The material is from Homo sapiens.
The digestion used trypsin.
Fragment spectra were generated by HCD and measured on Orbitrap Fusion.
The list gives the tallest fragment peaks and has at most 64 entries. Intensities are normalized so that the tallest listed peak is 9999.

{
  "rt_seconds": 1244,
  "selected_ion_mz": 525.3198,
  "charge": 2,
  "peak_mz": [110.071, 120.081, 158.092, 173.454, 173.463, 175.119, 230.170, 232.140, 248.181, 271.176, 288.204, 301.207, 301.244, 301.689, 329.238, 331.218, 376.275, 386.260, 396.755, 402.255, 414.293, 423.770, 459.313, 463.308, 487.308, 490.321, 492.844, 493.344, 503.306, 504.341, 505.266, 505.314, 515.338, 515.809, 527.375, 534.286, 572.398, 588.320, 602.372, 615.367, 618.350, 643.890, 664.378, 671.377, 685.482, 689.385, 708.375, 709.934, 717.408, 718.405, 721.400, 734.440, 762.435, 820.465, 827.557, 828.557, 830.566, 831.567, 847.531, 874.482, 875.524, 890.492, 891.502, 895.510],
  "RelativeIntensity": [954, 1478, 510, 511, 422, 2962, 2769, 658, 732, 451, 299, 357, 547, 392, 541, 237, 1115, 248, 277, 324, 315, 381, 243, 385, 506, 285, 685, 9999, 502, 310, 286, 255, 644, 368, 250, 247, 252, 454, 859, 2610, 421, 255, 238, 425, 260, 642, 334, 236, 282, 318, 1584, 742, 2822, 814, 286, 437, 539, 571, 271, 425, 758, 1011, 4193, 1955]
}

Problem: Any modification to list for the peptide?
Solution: Yes - a TMT 6/10/11-plex tag on the N-terminus.

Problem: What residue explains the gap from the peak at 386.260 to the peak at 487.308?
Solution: It works out to 101.048, which fits threonine (T) (residue mass 101.048).

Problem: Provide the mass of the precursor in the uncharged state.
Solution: 1048.625 Da, found by subtracting 1.00728 from the m/z and multiplying the difference by 2.

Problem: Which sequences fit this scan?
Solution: (tmt)-VGTQFIR
Chance of being right: 99%

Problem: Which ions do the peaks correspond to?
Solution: 120.081 [Imm-F] | 158.092 [y1-NH3] | 175.119 [y1] | 230.170 [tag ion] | 271.176 [y2-NH3] | 288.204 [y2] | 301.244 [a1] | 329.238 [b1] | 386.260 [b2] | 459.313 [a3] | 487.308 [b3] | 615.367 [b4] | 664.378 [y5] | 721.400 [y6] | 734.440 [a5] | 762.435 [b5] | 875.524 [b6]
Likely interfering peptide: (tmt)-GSMIAAPDPEK(tmt)/3 at m/z 525.29, with 376.275 [y1] | 505.266 [b3] | 602.372 [y3] | 618.350 [b4] | 689.385 [b5]